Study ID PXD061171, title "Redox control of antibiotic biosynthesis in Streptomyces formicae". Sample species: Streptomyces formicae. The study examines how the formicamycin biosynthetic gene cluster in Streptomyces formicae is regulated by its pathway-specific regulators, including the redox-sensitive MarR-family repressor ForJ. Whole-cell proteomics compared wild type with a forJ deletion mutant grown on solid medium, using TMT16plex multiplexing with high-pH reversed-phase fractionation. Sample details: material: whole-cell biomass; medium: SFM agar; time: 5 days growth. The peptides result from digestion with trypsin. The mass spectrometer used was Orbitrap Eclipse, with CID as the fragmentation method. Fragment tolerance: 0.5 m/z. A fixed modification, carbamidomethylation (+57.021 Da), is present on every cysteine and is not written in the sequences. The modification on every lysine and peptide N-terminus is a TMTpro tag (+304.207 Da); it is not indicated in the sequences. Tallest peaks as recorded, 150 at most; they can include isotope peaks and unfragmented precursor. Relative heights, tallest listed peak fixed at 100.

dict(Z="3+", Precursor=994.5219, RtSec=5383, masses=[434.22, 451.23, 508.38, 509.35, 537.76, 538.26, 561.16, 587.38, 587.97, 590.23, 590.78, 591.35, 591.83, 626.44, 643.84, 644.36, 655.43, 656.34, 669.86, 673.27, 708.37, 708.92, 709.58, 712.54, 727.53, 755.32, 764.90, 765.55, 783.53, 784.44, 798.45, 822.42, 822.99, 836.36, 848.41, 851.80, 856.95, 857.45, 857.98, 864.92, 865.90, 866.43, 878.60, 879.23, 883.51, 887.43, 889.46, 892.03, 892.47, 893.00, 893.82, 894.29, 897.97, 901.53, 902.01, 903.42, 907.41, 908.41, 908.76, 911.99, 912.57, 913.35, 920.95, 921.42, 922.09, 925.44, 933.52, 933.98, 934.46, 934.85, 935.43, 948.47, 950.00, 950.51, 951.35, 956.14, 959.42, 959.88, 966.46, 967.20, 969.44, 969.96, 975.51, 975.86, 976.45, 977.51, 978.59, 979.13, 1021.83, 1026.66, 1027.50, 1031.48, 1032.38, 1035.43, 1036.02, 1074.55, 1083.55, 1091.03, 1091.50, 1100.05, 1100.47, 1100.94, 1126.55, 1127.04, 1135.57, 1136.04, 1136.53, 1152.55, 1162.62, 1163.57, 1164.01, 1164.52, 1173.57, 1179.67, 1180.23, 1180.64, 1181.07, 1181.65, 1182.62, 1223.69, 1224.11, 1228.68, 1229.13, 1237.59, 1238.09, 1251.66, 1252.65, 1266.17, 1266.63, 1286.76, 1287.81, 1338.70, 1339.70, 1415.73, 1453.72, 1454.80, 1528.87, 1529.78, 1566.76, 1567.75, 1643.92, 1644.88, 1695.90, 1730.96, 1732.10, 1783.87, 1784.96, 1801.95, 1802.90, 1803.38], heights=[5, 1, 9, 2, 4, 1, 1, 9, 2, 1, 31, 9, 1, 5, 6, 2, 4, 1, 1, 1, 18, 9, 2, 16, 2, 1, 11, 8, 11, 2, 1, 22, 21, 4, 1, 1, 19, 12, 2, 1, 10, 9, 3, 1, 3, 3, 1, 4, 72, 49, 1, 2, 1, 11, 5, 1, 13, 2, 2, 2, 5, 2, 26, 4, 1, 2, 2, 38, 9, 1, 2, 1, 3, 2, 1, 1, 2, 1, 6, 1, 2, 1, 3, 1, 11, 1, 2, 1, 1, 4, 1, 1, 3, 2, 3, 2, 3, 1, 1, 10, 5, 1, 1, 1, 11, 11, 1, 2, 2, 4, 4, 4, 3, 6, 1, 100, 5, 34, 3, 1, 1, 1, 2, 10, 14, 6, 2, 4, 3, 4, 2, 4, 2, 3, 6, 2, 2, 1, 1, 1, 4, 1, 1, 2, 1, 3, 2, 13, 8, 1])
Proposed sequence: HLGDAFEVIELDSAPGNEAGFGK
Match confidence: very strong, 99%
Modified residues: only the fixed ones
Theoretical neutral mass: 2980.5427 Da
Explained intensity: 51%
Source protein: Dienelactone hydrolase family protein (KY5_6359, A0A291QIM3)
Position in protein: 211-233
Taxon: Streptomyces formicae
Residues whose order the peaks leave open: H1-V8, G16-N17
Assigned peaks:
y2 508.38
y2 isotope 509.35
b8++ 587.38
y9++ 590.78
y10++ 626.44
y3 655.43
y3 isotope 656.34
b10++ 708.37
y4 712.54
b11++ 764.90
y5 783.53
y5 isotope 784.44
b12++ 822.42
b13-H2O++ 856.95
b13++ 865.90
b14-H2O++ 892.47
b14++ 901.53
y6 912.57
b15++ 950.00
b18++ 1100.05
b19++ 1135.57
y9-H2O 1162.62
b20++ 1164.01
b8 1173.57
y9 1180.64
b21++ 1238.09
y10 1251.66
y10 isotope 1252.65
b22++ 1266.17
b9 1286.76
b9 isotope 1287.81
y11 1338.70
y11 isotope 1339.70
b10 1415.73
y12 1453.72
y12 isotope 1454.80
b11 1528.87
b11 isotope 1529.78
b12 1643.92
b12 isotope 1644.88
b13 1730.96
b13 isotope 1732.10
b14 1801.95
b14 isotope 1802.90